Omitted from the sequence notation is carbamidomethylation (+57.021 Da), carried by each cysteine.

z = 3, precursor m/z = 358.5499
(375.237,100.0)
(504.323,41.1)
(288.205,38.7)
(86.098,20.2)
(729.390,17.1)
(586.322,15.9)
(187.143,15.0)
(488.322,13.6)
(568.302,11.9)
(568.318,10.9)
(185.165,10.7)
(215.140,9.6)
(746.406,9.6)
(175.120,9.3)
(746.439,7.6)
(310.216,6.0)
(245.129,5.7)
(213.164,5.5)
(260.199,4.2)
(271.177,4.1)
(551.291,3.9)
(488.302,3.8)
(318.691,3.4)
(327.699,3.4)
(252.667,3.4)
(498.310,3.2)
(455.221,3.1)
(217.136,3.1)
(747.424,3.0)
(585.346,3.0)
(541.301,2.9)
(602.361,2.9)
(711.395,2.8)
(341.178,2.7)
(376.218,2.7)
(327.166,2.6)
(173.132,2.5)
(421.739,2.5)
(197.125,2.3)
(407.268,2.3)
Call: LTIGSNLSIR (0.99)
Modified residues: none
Molecular formula: C46H84N14O15
Calculated monoisotopic mass: 1072.6241 Da
Mass error: +3.5 ppm
Explained intensity: 61%
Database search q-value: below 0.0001
Protein match: X-ray repair cross-complementing protein 5 (XRCC5, P13010)
Location: 251-260
Species: Homo sapiens
Order not shown by the fragments: L1-T2, I3-S5
Assigned peaks:
86.098,imm L/I
175.120,y1
187.143,a2
215.140,b2
271.177,y2-NH3
288.205,y2
310.216,b3-H2O
375.237,y3
421.739,y8-NH3(2+)
488.322,y4
586.322,b6
602.361,y5
729.390,y7-NH3

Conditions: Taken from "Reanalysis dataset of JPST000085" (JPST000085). Species sampled: Homo sapiens. Recorded for this sample: strain: 585A1 induced pluripotent stem cell line; material: cells. Digestion of the proteins employed trypsin. Analysis was carried out on TripleTOF 5600.